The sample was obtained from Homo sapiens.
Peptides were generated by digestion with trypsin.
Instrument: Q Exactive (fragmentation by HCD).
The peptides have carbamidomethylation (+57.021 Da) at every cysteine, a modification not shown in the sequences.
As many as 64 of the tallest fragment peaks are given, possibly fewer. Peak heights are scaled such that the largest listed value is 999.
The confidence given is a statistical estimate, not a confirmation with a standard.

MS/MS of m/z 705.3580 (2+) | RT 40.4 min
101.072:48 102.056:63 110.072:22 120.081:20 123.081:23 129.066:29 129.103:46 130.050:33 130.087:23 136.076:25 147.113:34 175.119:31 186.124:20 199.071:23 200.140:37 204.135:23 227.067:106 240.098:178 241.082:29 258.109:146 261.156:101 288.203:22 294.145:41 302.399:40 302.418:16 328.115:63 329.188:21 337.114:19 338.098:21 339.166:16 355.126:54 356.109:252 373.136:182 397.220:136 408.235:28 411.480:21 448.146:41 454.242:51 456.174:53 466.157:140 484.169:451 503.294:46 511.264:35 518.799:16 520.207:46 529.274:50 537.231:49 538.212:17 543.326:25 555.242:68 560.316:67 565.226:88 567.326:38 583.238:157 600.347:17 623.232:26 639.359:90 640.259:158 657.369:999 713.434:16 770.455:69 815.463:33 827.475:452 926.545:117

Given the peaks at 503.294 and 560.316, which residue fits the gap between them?
Peak-to-peak difference 57.022; matches glycine (G), residue mass 57.021.

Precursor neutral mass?
In daltons, 1408.701, from (m/z − 1.00728) × 2.

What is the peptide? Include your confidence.
[Gln->pyro-Glu]-QDEQVGLPGK[GG]GGK (0.99)

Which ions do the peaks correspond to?
imm(Q) = 101.07, imm(E) = 102.06, y1-H2O = 129.10, y1-NH3 = 130.09, y1 = 147.11, y2-H2O = 186.12, a2 = 199.07, y2 = 204.14, b2 = 227.07, int. EQ-H2O = 240.10, int. EQ = 258.11, y3 = 261.16, a3 = 328.12, y6^2 = 329.19, b3-H2O = 338.10, int. DEQ-H2O = 355.13, b3 = 356.11, int. DEQ = 373.14, int. PGK[GG] = 397.22, int. PGK[GG]G = 454.24, a4 = 456.17, b4-H2O = 466.16, b4 = 484.17, y4 = 503.29, int. PGK[GG]GG = 511.26, a5 = 555.24, y5 = 560.32, b5-H2O = 565.23, b5 = 583.24, b6-NH3 = 623.23, b6 = 640.26, y6 = 657.37, y7 = 770.46, y8 = 827.48, y9 = 926.55

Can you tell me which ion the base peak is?
You are looking at y6 at m/z 657.369, which corresponds to the last 6 residues (PGKGGK), charge 1+.

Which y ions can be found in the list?
y1, y2, y3, y4, y5, y6, y7, y8 and y9.